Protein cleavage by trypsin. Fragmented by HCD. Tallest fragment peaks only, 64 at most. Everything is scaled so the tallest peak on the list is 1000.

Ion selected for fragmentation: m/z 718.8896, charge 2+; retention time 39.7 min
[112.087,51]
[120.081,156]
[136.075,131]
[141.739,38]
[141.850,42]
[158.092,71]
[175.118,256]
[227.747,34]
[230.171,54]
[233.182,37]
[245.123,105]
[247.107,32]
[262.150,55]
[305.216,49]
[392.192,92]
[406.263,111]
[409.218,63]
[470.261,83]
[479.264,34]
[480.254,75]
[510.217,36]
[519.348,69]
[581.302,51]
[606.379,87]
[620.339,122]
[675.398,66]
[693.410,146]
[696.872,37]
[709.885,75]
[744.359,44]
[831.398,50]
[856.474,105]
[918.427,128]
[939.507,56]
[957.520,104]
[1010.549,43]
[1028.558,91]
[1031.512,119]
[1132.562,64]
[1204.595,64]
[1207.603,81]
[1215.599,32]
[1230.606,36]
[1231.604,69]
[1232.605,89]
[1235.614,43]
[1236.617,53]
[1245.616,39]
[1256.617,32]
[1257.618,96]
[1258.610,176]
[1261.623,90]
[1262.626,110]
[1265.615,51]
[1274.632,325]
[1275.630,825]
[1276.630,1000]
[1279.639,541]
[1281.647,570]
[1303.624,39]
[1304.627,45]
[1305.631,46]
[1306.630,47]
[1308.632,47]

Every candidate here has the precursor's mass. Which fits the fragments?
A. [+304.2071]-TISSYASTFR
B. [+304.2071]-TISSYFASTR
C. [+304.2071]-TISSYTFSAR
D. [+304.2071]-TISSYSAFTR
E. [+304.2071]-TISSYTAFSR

The answer is [+304.2071]-TISSYTAFSR, option E. Matched b and y ions stand at 11 for A, 11 for B, 13 for C, 11 for D and 16 for E.

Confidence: 99%
Explained peaks:
  112.087 imm(R-17)
  120.081 imm(F)
  136.075 imm(Y)
  158.092 y1-17
  175.118 y1
  245.123 y2-17
  262.150 y2
  305.216 intact tag
  392.192 y3-17
  406.263 b1
  409.218 y3
  480.254 y4
  519.348 b2
  581.302 y5
  606.379 b3
  675.398 b4-18
  693.410 b4
  709.885 prec-18^2
  744.359 y6
  831.398 y7
  856.474 b5
  918.427 y8
  939.507 b6-18
  957.520 b6
  1010.549 b7-18
  1028.558 b7
  1031.512 y9